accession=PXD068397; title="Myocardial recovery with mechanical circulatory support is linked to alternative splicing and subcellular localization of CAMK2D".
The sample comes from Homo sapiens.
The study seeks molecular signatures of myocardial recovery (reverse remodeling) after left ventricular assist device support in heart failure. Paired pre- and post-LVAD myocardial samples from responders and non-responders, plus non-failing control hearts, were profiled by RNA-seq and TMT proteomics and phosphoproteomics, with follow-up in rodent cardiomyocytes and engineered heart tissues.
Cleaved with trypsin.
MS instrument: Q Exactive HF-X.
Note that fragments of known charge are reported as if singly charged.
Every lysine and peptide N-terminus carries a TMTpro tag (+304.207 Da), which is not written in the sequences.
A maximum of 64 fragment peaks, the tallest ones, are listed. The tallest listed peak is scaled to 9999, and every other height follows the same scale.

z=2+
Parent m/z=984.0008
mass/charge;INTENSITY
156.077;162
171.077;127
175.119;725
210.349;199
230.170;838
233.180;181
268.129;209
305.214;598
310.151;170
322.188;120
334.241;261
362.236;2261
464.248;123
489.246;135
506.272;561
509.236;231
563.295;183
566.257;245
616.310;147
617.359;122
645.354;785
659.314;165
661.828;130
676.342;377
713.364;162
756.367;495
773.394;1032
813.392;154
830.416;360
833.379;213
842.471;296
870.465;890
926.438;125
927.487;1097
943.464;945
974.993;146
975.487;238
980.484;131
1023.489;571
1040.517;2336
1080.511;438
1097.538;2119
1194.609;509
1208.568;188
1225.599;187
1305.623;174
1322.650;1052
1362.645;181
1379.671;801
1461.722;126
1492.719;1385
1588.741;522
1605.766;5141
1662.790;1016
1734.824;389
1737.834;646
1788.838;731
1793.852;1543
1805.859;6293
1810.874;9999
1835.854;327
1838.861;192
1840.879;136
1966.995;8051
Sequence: GP(ox)P(ox)GPQGPP(ox)GPP(ox)GPSFR, strong
Modified residues: oxidation on P2, oxidation on P3, oxidation on P9 and oxidation on P12
Monoisotopic mass: 1965.9869 Da
Intensity explained: 61%
From protein: Collagen alpha-1(XVIII) chain (COL18A1, P39060)
Residues: 861-877
Observed mass: 1965.987 Da
Stretches of unproven order: P14-S15
Ion assignments: y_1 at 175.12, y_2 at 322.19, y_4 at 506.27, y_5 at 563.30, y_6 at 676.34, y_7 at 773.39, y_8 at 830.42, y_9 at 943.46, y_10 at 1040.52, y_11 at 1097.54, y_12 at 1225.60, y_13 at 1322.65, y_13++ at 661.83, y_14 at 1379.67, y_15 at 1492.72, y_16 at 1605.77, b_1 at 362.24, b_4 at 645.35, b_6 at 870.47, b_7 at 927.49, b_10 at 1194.61, b_13 at 1461.72, y_4-NH3 at 489.25, y_6-NH3 at 659.31, y_7-NH3 at 756.37, y_8-NH3 at 813.39, y_9-NH3 at 926.44, y_10-NH3 at 1023.49, y_11-NH3 at 1080.51, y_12-NH3 at 1208.57, y_13-NH3 at 1305.62, y_14-NH3 at 1362.65, y_16-NH3 at 1588.74, a_1 at 334.24, a_4 at 617.36, a_6 at 842.47, parent-H2O++ at 974.99, parent-NH3++ at 975.49, parent at 1967.00, P(ox)G internal at 171.08, P(ox)GP internal at 268.13, P(ox)P(ox)GPQ internal at 509.24, P(ox)P(ox)GPQG internal at 566.26, cleaved tag at 305.21